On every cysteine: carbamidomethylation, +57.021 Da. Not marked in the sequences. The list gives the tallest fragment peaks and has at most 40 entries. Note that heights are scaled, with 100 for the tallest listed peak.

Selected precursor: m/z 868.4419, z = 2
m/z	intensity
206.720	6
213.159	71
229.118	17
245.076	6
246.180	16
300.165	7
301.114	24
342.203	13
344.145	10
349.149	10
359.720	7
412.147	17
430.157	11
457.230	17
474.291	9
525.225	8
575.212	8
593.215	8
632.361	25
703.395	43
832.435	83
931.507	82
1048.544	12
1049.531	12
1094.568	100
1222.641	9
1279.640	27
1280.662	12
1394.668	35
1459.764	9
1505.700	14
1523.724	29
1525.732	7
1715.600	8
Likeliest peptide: IVEDGQYVEAGTEVVK
Conf.: 65%
Close rivals: LVEDGQYVEAGTEVVK (35%)
Ions assigned (top candidate):
b_2+	213.16
internal VE	229.12
internal ED	245.08
y_2+	246.18
internal DGQ	301.11
b_3+	342.20
internal VED	344.15
internal GQY	349.15
internal EDGQ	430.16
b_4+	457.23
y_4+	474.29
y_6+	632.36
y_7+	703.40
y_8+	832.44
y_9+	931.51
y_10+	1094.57
y_11+	1222.64
y_12+	1279.64
y_13+	1394.67
y_14-H2O+	1505.70
y_14+	1523.72

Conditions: The study covers Synechococcus sp. and Picosynechococcus sp. PCC 7002. In vivo biotin-phenol/H2O2 labelling, bead-beating lysis in RIPA buffer, streptavidin bead enrichment, on-bead trypsin digestion, STAGE-tip desalting; nanoLC on BEH C18 with a 160 min gradient, Q Exactive HF-X top-12 DDA; MaxQuant LFQ. Conditions of this sample: strain: PCC 7002; material: cells; medium: A+ medium, 37 °C, continuous light; treatment: biotin-phenol 2.5 mM 30 min then H2O2 10 mM 1 min (APEX2 labelling); extract: streptavidin enrichment of biotinylated proteins, on-bead trypsin digest. Protease for the digest: trypsin. Analysis was carried out on Q Exactive HF-X. Peaks come from MaxQuant's processed lists, in which most multiply charged fragments are given as 1+.